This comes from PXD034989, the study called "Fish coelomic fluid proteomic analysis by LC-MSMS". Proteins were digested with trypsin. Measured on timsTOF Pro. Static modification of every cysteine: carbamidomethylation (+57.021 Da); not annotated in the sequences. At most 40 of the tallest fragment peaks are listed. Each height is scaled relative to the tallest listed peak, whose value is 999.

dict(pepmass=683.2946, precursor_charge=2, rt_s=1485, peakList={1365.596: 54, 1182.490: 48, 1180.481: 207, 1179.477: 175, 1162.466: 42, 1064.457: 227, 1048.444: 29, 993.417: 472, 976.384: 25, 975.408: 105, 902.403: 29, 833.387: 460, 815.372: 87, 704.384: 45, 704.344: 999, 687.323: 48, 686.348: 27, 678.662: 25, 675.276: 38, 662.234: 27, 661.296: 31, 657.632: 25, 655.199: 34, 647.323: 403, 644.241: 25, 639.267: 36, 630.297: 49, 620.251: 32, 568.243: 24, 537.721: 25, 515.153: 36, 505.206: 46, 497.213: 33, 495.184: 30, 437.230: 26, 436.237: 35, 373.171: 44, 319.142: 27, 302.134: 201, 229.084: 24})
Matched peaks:
704.344 y6+
993.417 y8+
833.387 y7+
647.323 y5+
1064.457 y9+
1180.481 y10+ M+1
302.134 b3+
1179.477 y10+
975.408 y8-H2O+
815.372 y7-H2O+
630.297 y5-NH3+
687.323 y6-NH3+
373.171 b4+
1162.466 y10-NH3+
497.213 y8++
976.384 y8-NH3+
Sequences that fit:
- SVDACEGPNNFR | firm
Mods: only the fixed ones | Chemical formula: C55H84N18O21S | Bonds covered: 6 of 11 | Observed mass: 1364.575 Da | Order not fixed by the main ion series: S1-V2, P8-R12